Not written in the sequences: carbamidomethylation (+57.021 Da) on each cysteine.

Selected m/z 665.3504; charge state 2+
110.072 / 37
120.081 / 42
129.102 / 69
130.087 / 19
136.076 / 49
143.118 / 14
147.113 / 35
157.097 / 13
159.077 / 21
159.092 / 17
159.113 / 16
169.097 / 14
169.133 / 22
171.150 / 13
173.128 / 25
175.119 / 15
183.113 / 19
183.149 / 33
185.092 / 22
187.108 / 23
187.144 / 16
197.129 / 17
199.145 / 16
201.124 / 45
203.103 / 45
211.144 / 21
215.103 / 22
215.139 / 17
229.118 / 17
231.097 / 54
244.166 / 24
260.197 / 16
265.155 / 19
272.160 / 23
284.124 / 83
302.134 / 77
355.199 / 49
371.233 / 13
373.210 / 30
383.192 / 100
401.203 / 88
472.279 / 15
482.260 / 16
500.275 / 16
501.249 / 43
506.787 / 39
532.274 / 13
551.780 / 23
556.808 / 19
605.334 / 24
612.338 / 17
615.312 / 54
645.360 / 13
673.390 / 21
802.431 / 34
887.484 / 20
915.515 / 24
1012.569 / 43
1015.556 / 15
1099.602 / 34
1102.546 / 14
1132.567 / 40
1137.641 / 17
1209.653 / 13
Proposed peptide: TESPLENVAELK
Confidence: 0.99
Modifications: none | Elemental formula: C57H96N14O22 | Calculated mass: 1328.6824 Da | Explained intensity: 24% | Source protein: RNA polymerase II degradation factor 1 (DEF1, P35732) | Position in protein: 258-269 | Species: Saccharomyces cerevisiae
What each peak is:
y(1)-H2O: 129.102
y(1)-NH3: 130.087
y(1): 147.113
a(2): 203.103
b(2): 231.097
y(2): 260.197
y(3)-H2O: 371.233
y(9)^2+: 506.787
y(6): 673.390
y(7): 802.431
y(8): 915.515
y(9): 1012.569
y(10): 1099.602

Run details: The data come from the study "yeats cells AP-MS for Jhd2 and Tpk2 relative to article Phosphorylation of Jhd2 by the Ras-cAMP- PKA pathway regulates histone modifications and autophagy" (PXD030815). The sample under study is from Saccharomyces cerevisiae. The sample was digested using trypsin. For these measurements the instrument was Q Exactive HF and fragmentation was done by HCD.